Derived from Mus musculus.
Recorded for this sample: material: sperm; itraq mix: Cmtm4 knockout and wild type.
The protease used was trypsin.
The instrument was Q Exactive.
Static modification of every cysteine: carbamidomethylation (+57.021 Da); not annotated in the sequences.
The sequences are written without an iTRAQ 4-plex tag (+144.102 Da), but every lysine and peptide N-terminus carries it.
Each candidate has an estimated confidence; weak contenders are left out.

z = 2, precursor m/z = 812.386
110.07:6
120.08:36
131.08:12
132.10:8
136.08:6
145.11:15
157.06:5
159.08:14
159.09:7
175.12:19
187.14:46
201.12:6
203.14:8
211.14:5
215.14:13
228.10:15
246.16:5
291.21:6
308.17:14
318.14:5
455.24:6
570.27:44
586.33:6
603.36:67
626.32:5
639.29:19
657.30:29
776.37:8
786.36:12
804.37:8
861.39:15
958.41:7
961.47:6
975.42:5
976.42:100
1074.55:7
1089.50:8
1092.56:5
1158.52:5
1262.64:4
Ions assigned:
- 132.10: y1
- 203.14: y2
- 308.17: b1
- 455.24: b2
- 570.27: b3
- 657.30: b4
- 804.37: b5
- 861.39: b6
- 976.42: b7
- 1089.50: b8
- 639.29: b4-H2O
- 786.36: b5-H2O
- 958.41: b7-H2O
- 1158.52: b9-H2O
- 776.37: a5
- 131.08: int. SA-CO
- 159.08: int. SA
- 201.12: int. LS
- 120.08: Imm-F
- 136.08: Imm-Y
- 145.11: whole tag
First choice: YFDSFGDLSSASAI (prob. 0.99)
Modified residues: only the fixed ones
Chemical formula: C71[13C]3H106N15[15N]O25
Calculated mass: 1622.7586 Da
Share of listed intensity explained: 62%
Bond coverage: 10 of 13
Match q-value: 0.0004
Neutral mass: 1622.757 Da
Cleavage: one end was not made by the enzyme